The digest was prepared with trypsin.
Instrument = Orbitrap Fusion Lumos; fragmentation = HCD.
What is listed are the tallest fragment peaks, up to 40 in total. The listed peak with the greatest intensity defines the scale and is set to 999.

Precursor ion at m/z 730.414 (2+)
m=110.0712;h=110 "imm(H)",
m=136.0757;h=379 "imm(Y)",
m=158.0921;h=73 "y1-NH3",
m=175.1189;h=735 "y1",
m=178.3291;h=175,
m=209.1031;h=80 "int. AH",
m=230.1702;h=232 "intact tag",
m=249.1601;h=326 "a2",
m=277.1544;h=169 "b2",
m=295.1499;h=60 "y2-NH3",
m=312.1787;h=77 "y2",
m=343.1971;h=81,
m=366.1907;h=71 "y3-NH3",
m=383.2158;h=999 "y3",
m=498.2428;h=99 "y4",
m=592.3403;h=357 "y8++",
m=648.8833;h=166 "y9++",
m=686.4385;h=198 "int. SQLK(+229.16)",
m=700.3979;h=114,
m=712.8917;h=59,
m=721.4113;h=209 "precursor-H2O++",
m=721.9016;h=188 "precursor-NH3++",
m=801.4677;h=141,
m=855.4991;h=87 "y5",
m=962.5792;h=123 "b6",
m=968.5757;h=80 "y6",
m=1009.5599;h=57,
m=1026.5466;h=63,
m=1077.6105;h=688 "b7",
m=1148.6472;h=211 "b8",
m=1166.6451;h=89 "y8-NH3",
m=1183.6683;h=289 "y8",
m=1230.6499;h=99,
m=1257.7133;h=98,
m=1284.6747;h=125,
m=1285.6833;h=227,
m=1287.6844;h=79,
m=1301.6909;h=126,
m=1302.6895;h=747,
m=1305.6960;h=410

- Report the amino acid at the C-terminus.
  That is arginine (R).

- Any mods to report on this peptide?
  Yes, it bears a TMT 6/10/11-plex tag on K6.

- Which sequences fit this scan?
  YLSQLK(+229.16)DAHR [99%]

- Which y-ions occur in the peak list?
  y1, y2, y3, y4, y5, y6, y8 and y9.